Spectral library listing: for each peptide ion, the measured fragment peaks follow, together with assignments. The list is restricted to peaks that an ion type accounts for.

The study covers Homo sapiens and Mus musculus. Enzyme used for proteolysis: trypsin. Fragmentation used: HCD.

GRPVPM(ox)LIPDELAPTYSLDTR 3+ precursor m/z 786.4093
(136.075, 0.048) Y immonium
(169.134, 0.055) internal PV-CO
(171.112, 0.038) internal PT-CO
(175.119, 0.043) y1
(197.129, 0.045) internal PV
(199.109, 0.056) internal PT
(213.087, 0.093) internal PD
(245.095, 0.037) internal PM(ox)
(254.154, 0.035) b5 2+
(276.166, 0.256) y2
(327.673, 0.137) b6 2+
(342.130, 0.241) internal PDE
(358.178, 0.046) internal PM(ox)L
(384.215, 0.204) b7 2+
(410.251, 0.043) b4
(440.758, 0.108) b8 2+
(455.212, 0.088) internal IPDE
(476.738, 0.255) y8 2+
(526.252, 0.060) internal PDELA
(591.311, 0.060) y5
(611.317, 0.108) b11 2+
(654.336, 0.105) b6
(754.371, 0.115) y6
(767.419, 0.253) b7
(852.508, 0.091) a8
(855.414, 0.130) y7
(880.508, 0.552) b8
(952.472, 1.000) y8
(1023.516, 0.161) y9
(1092.583, 0.052) b10
(1136.584, 0.063) y10
(1221.632, 0.158) b11
(1265.647, 0.047) y11
(1341.758, 0.051) b13-CH4SO
(1405.734, 0.150) b13
(1477.713, 0.419) y13
Conf.: very high